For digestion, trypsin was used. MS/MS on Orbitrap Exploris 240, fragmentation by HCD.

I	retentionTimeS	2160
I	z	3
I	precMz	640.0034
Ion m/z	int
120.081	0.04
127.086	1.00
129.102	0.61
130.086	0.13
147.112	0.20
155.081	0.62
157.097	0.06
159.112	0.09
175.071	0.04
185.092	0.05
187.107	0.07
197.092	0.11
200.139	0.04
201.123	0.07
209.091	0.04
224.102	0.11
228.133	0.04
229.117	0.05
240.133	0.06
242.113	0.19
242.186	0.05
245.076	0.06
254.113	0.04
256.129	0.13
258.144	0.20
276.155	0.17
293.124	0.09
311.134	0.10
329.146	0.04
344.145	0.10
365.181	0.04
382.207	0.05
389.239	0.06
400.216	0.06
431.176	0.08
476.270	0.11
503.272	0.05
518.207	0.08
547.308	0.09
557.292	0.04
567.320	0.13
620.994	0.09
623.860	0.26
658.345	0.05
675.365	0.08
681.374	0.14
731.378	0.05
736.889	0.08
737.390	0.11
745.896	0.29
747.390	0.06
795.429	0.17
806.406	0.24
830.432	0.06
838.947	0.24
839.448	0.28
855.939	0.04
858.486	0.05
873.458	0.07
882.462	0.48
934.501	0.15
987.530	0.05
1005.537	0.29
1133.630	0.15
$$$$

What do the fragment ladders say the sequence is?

A neutral mass of 1916.988 Da follows from the precursor at m/z 640.0034 with charge 3+.

y ions read from the C-terminal end; the starting point is water plus a proton (19.018):
y1 147.112: +128.094 = K
y2 276.155: +129.043 = E
y3 389.239: +113.084 = L/I
y4 476.270: +87.031 = S
y5 547.308: +71.038 = A
y6 675.365: +128.057 = Q
y7 806.406: +131.041 = M
y8 934.501: +128.095 = K
y9 1005.537: +71.036 = A
y10 1133.630: +128.093 = K
The whole peptide (MH+) lies 784.37 above the last y ion, matching an unassigned stretch

b series, read from the N-terminus, beginning at a proton (1.007):
b2 155.081: +154.074 = a gap consistent with G + P
b3 242.113: +87.032 = S
b4 329.146: +87.033 = S

Given the precursor mass, the b ion at 329.146 and the y ion at 1133.630 break bonds that are 456.23 apart: an unassigned stretch

Reading, N- to C-terminus: <154.074>SS<456.23>KAKMQASLEK (unresolved stretches are given as masses). Read L as L or I.

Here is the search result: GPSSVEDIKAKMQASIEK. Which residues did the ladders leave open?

- GP: calculated 154.074, observed 154.074
- VEDI: calculated 456.222, observed 456.23
Peptide mass: 1916.988 Da (calculated).

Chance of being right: 0.99
Interpreted peaks:
- a2, 127.086
- y1-18, 129.102
- y1-17, 130.086
- y1, 147.112
- b2, 155.081
- int PS-28, 157.097
- int SV-28, 159.112
- int SS, 175.071
- int PS, 185.092
- int SV, 187.107
- int KA, 200.139
- int SI, 201.123
- b3-18, 224.102
- int VE, 229.117
- b3, 242.113
- int IK, 242.186
- int ED, 245.076
- y2-18, 258.144
- y2, 276.155
- b4-18, 311.134
- b4, 329.146
- int VED, 344.145
- y3, 389.239
- int QASI, 400.216
- int SVED, 431.176
- y4, 476.270
- y9^2, 503.272
- y5, 547.308
- y10^2, 567.320
- y17^3, 620.994
- y11^2, 623.860
- y6-17, 658.345
- y6, 675.365
- y12^2, 681.374
- y13-18^2, 736.889
- y13-17^2, 737.390
- y13^2, 745.896
- y14^2, 795.429
- y7, 806.406
- y15-17^2, 830.432
- y15^2, 838.947
- y15^2 13C, 839.448
- y16-18^2, 873.458
- y16^2, 882.462
- y8, 934.501
- y9-18, 987.530
- y9, 1005.537
- y10, 1133.630